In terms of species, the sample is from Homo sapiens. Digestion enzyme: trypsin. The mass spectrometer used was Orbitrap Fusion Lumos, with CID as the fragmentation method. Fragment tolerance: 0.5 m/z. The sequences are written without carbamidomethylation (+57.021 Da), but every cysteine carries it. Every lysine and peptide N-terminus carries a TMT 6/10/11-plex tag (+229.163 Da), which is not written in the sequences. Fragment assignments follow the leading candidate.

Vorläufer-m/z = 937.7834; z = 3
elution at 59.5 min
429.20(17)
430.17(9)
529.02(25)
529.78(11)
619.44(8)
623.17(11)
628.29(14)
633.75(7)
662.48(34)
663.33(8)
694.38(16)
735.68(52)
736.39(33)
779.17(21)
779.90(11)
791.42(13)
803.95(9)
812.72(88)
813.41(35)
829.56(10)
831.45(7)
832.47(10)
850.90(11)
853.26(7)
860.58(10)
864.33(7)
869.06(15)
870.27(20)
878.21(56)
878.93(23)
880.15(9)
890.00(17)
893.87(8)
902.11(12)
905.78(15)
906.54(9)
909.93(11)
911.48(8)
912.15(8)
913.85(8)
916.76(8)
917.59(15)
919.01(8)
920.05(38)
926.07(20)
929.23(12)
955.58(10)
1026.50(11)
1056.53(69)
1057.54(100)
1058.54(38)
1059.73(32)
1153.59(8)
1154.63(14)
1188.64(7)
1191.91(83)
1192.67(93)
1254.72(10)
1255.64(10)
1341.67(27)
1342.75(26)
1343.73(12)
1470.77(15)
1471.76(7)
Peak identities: y4 (429.20) | y12++ (623.17) | b4 (628.29) | y7 (694.38) | y14++ (735.68) | b5 (791.42) | b13++ (812.72) | y8-H2O (813.41) | y8 (831.45) | b14-H2O++ (869.06) | b14++ (878.21) | y17++ (893.87) | b15-H2O++ (917.59) | y10 (1057.54) | y10 iso1 (1058.54) | b8 (1153.59) | y22-H2O++ (1154.63) | y11 (1188.64) | b20++ (1191.91) | b9 (1254.72) | b9 iso1 (1255.64) | b10 (1341.67) | b10 iso1 (1342.75) | y14 (1470.77) | y14 iso1 (1471.76)
Sequences that fit:
- QQAAYYAQTSPQGMPQ[+0.9840]HPPAPQGQ, probability 50%
- Q[+0.9840]QAAYYAQTSPQGMPQHPPAPQGQ, probability 20%
- QQAAYYAQTSPQ[+0.9840]GMPQHPPAPQGQ, probability 15%
- QQAAYYAQ[+0.9840]TSPQGMPQHPPAPQGQ, probability 5%
The peaks do not settle the modification site.
Source protein: Far upstream element-binding protein 1 (FUBP1, Q96AE4)
Measured neutral mass: 2810.328 Da